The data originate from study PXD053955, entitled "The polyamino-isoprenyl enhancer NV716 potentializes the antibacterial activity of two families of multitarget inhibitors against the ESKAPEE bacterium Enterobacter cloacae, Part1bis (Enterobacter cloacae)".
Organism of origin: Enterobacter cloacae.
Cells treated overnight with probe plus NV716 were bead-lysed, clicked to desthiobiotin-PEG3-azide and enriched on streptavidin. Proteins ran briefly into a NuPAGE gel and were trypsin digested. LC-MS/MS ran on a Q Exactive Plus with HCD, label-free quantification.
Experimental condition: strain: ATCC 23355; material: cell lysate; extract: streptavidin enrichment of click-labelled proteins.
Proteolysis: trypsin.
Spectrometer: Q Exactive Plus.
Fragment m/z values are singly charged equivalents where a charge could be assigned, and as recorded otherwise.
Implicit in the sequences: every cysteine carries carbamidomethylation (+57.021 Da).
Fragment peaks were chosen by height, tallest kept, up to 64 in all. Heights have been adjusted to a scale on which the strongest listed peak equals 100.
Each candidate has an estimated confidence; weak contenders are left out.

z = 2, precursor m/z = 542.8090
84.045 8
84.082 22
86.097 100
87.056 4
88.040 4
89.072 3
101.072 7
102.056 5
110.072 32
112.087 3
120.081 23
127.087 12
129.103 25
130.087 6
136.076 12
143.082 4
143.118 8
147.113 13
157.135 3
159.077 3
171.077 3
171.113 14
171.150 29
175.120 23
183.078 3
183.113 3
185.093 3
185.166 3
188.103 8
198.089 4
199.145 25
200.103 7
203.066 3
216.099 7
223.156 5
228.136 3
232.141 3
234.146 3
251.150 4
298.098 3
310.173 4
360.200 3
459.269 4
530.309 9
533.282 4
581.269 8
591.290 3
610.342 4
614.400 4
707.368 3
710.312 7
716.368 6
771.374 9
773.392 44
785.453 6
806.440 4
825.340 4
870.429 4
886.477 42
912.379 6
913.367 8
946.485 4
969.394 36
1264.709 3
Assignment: VVLGGEAVQGR
Estimated confidence: confident, 99%
Mods: none
Chemical formula: C46H81N15O15
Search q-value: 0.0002
Protein: Aldehyde dehydrogenase (aldA, A0A7H8UGZ5)
Protein positions: 351-361
Species: Enterobacter cloacae
Order not shown by the fragments: G5-E6
Identified fragments: 84.045: immonium E-H2O; 86.097: immonium L/I; 101.072: immonium Q; 102.056: immonium E; 112.087: immonium R-NH3; 143.118: internal LG-CO; 171.113: internal LG; 171.150: a2; 175.120: y1; 199.145: b2; 228.136: internal VQ; 232.141: y2; 360.200: y3; 459.269: y4; 530.309: y5; 716.368: y7; 773.392: y8; 886.477: y9